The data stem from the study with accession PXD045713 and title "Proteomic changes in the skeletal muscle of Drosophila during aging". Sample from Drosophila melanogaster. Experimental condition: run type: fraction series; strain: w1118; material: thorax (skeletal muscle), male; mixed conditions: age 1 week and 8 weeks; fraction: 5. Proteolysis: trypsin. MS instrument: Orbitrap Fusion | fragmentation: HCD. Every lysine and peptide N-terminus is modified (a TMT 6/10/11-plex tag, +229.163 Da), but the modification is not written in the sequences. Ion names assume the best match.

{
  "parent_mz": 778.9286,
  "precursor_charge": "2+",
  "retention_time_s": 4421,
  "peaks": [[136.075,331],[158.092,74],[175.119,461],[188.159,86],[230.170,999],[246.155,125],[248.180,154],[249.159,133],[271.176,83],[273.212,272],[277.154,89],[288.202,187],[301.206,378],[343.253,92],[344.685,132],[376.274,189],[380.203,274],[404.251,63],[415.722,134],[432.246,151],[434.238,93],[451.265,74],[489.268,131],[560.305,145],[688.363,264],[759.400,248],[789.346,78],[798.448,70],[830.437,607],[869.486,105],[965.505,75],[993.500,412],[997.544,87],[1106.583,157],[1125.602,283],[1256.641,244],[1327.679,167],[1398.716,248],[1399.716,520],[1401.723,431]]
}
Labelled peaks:
175.119  y1
288.202  y2
451.265  y3
798.448  y6
869.486  y7
997.544  y8
1125.602  y10
1256.641  y11
301.206  b1
432.246  b2
489.268  b3
560.305  b4
688.363  b5
759.400  b6
830.437  b7
993.500  b8
1106.583  b9
158.092  y1-NH3
271.176  y2-NH3
434.238  y3-NH3
273.212  a1
404.251  a2
965.505  a8
249.159  int(YI-CO)
277.154  int(YI)
136.075  Y immonium
230.170  whole tag
Call: AMGAQAAYIYIR
Reliability: very strong, 99%
Next best: none close
Modifications: only the fixed ones
Molecular formula: C68[13C]4H114N17[15N]O18S
Monoisotopic mass: 1555.8384 Da
Mass error: +2.7 ppm
Neutral mass: 1555.843 Da
Order not fixed by the main ion series: none